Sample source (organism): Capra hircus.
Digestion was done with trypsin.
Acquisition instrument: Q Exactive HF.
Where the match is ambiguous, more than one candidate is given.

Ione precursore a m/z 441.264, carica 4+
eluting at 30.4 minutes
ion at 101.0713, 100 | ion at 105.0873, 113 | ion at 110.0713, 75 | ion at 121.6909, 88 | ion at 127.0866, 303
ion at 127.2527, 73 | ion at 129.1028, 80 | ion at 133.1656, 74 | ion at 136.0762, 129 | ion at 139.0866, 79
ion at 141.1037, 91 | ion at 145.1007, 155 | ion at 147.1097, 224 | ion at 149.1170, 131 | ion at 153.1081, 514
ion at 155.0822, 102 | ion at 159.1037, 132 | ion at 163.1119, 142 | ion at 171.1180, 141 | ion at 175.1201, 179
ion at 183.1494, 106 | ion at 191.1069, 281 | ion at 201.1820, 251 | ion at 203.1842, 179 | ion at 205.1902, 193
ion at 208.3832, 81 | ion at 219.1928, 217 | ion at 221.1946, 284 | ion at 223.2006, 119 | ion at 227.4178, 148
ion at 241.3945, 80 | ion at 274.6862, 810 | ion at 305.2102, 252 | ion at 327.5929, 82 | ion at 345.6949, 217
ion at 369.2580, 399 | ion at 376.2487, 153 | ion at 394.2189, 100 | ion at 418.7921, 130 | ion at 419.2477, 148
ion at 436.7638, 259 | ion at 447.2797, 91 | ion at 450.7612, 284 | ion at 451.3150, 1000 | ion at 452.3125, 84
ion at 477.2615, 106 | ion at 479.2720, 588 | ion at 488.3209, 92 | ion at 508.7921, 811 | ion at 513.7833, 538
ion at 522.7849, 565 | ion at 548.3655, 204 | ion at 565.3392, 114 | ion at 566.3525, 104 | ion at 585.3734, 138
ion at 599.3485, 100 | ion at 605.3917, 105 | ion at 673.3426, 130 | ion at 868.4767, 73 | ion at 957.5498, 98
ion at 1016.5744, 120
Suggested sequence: (+304.21)-GDRGPIGSIGPK(+304.21) (0.99)
Chemical formula: C63[13C]14H132N22[15N]2O22; Bond coverage: 10 of 11; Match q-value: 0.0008; Measured neutral mass: 1761.027 Da
Fragment annotation: 451.32 -> y1, 274.69 -> y2^2+, 479.27 -> b7^2+, 522.78 -> b8^2+, 513.78 -> b8-H2O^2+, 450.76 -> b6^2+, 436.76 -> prec-H2O^4+, 305.21 -> tag ion, 345.69 -> b4^2+, 548.37 -> y2, 673.34 -> b4-NH3, 565.34 -> y9^2+, 477.26 -> b2, 605.39 -> y3, 394.22 -> b5^2+, 957.55 -> b7